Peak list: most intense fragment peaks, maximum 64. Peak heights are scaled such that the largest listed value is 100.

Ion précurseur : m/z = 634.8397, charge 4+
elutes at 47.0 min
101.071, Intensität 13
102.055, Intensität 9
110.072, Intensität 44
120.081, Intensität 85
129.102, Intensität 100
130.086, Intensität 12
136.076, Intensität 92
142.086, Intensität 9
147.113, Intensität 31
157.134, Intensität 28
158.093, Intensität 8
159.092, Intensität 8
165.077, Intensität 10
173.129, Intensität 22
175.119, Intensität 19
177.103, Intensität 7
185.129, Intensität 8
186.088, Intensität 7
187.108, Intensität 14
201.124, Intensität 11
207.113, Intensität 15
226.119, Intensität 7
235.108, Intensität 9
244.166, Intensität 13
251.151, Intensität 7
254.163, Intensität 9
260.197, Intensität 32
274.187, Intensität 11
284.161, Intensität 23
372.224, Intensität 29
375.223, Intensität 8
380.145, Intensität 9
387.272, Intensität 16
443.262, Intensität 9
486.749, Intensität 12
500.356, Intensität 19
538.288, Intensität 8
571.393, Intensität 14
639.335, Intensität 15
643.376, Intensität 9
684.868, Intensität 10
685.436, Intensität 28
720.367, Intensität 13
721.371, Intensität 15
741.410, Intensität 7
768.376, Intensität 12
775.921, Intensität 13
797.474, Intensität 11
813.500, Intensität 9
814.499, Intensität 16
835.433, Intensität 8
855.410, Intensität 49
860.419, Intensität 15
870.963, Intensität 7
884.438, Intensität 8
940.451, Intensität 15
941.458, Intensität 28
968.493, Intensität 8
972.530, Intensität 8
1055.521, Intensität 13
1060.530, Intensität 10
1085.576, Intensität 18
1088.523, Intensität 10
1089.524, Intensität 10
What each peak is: {"y1 +K": 147.113, "y2 +L": 260.197, "y3 +D": 375.223, "y4 +Y": 538.288, "y5 +T": 639.335, "y6 +E": 768.376, "y7 +S": 855.410, "y8 +I": 968.493, "y9 +S": 1055.521, "b8": 835.433, "b9²⁺ +H": 486.749, "b10 +L": 1085.576, "b12²⁺ +PK(+58.01)": 684.868, "b13²⁺ +L": 741.410, "b19³⁺": 721.371, "y1-H2O": 129.102, "y1-NH3": 130.086, "b14-H2O²⁺": 775.921, "int(TYD)": 380.145, "immonium E": 102.055, "immonium H": 110.072, "immonium Y": 136.076}
Candidates:
- KYASSANLHLPK(+58.01)LSISETYDLK (70%)
- anything else (30%)
Precursor neutral mass: 2535.330 Da

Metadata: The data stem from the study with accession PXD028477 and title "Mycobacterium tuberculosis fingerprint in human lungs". The study's record names Homo sapiens and Mycobacterium tuberculosis H37Rv. Proof-of-concept study testing whether pulmonary tuberculosis can be diagnosed from exhaled breath condensate (EBC) by detecting Mycobacterium tuberculosis lipids, lipoarabinomannan and proteins. Label-free proteomics compared individual EBCs from smear-positive adult TB patients and culture- or smear-positive children with healthy adults, healthy children and adults with bacterial pneumonia, and followed some children during anti-TB treatment. Proteins were cut into peptides with trypsin. What were the spectra measured on? Q Exactive HF-X.